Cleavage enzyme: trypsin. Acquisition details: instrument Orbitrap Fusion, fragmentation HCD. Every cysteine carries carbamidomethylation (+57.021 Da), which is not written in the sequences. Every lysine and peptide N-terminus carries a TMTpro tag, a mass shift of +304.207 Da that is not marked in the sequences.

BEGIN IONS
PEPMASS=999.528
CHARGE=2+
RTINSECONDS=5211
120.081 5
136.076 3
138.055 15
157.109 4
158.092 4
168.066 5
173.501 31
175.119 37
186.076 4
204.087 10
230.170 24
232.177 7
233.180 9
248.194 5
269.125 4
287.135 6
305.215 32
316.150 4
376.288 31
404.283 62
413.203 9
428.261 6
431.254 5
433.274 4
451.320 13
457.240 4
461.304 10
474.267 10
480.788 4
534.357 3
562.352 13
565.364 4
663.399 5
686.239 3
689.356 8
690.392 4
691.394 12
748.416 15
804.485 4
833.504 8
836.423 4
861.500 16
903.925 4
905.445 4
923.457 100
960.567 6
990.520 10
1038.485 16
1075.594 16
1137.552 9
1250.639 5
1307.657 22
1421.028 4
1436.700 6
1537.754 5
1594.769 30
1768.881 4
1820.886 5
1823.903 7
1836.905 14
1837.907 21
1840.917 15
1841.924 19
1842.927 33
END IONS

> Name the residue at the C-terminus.
R (arginine).

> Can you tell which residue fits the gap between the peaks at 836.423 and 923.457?
They sit 87.034 apart, and that matches serine (S) (residue mass 87.032).

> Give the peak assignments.
175.119 -> y1 +R, 474.267 -> y4 +GLE, 689.356 -> y6 +SQ, 836.423 -> y7 +F, 923.457 -> y8 +S, 1038.485 -> y9 +D, 1137.552 -> y10 +V, 1250.639 -> y11 +L, 1307.657 -> y12 +G, 1436.700 -> y13 +E, 1537.754 -> y14 +T, 1594.769 -> y15 +G, 404.283 -> b1 +V, 461.304 -> b2 +G, 562.352 -> b3 +T, 691.394 -> b4 +E, 748.416 -> b5 +G, 861.500 -> b6 +L, 960.567 -> b7 +V, 1075.594 -> b8 +D, 157.109 -> y1-H2O, 158.092 -> y1-NH3, 287.135 -> y2-NH3, 457.240 -> y4-NH3, 905.445 -> y8-H2O, 376.288 -> a1, 534.357 -> a3, 663.399 -> a4, 833.504 -> a6, 990.520 -> precursor-H2O^2+, 120.081 -> Imm-F, 305.215 -> whole tag

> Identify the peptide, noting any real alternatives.
VGTEGLVDSFSQGLER
Confidence: 99%

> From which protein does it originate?
Protein phosphatase 6, regulatory subunit 2 (Ppp6r2, A0A0G2JV49), residues 281 to 296.